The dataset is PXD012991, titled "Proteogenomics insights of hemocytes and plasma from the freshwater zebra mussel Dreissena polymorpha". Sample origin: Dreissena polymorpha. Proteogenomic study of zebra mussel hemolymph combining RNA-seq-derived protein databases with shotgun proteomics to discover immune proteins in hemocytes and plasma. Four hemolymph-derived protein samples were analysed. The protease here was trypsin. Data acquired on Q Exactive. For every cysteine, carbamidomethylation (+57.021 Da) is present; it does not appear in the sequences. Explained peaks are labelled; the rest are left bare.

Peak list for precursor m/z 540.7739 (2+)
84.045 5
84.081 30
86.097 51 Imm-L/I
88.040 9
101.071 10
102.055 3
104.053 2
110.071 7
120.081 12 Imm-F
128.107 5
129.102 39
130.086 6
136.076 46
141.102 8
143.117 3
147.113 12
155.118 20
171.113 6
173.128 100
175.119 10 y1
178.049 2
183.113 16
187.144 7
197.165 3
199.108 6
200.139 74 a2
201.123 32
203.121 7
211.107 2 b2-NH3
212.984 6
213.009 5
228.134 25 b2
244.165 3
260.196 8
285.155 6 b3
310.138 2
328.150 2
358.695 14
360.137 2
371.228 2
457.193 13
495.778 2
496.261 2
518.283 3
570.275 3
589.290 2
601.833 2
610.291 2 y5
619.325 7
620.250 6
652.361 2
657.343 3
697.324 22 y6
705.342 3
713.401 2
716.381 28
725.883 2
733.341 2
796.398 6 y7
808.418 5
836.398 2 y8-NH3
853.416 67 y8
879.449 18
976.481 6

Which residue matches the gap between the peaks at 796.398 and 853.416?
The spacing comes out at 57.018. That corresponds to glycine (G), residue mass 57.021.

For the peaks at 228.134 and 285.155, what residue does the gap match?
Taking the difference yields 57.021, in agreement with glycine (G), residue mass 57.021.

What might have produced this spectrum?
{"NIGVSNFSSR": 0.99}

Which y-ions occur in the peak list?
y1, y5, y6, y7 and y8.

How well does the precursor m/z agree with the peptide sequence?
The m/z should be 540.7753 in theory, so the error is -2.5 ppm.